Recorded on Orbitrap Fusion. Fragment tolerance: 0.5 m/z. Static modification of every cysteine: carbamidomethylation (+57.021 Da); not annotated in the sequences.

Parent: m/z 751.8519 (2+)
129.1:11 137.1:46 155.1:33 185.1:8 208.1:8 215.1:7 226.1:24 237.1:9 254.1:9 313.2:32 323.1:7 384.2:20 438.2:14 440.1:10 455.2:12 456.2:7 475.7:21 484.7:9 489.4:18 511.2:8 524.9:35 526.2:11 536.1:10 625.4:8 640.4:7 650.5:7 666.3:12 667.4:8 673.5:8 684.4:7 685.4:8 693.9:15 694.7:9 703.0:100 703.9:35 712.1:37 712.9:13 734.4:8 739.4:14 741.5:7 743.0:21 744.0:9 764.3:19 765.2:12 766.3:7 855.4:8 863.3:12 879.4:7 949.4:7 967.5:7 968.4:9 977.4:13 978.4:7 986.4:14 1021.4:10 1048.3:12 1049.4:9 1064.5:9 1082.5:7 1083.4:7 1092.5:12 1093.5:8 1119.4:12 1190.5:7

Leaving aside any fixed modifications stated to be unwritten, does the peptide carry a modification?
Modified: yes (a heavy SILAC label on R2, phosphorylation on S3 and a heavy SILAC label on K14).

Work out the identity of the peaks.
y1 +K(+8.01)	155.1
y3 +SA	313.2
y4 +A	384.2
y5 +A	455.2
y6 +A	526.2
y7 +N	640.4
y8 +V	739.4
y10 +ID	967.5
y10^2	484.7
y11 +D	1082.5
y12^2 +S(+79.97)	625.4
b2 +SR(+10.01)	254.1
b4 +S(+79.97)D	536.1
b6 +ID	764.3
b7 +V	863.3
b8 +N	977.4
b8^2	489.4
b9 +A	1048.3
b9^2	524.9
b10 +A	1119.4
b11 +A	1190.5
y1-H2O	137.1
y2-H2O	208.1
y11-H2O	1064.5
b2-NH3	237.1
b3-H3PO4	323.1
b4-H3PO4	438.2
b6-H3PO4	666.3
b8-H3PO4	879.4
b8-H3PO4^2	440.1
b10-H3PO4	1021.4
b10-H3PO4^2	511.2
b11-H3PO4	1092.5
y2 or a2	226.1
precursor-H3PO4^2	703.0
precursor-H2O^2	743.0
b6 M+1	765.2
b8 M+1	978.4
b9 M+1	1049.4
b11-H3PO4 M+1	1093.5

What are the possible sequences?
SR(+10.01)S(+79.97)DIDVNAAASAK(+8.01)
Match probability: 98%
Alternatives: none

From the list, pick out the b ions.
b2, b4, b6, b7, b8, b9, b10 and b11.

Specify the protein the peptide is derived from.
CLIP-associating protein 1 (CLASP1, Q7Z460), residues 598 to 611.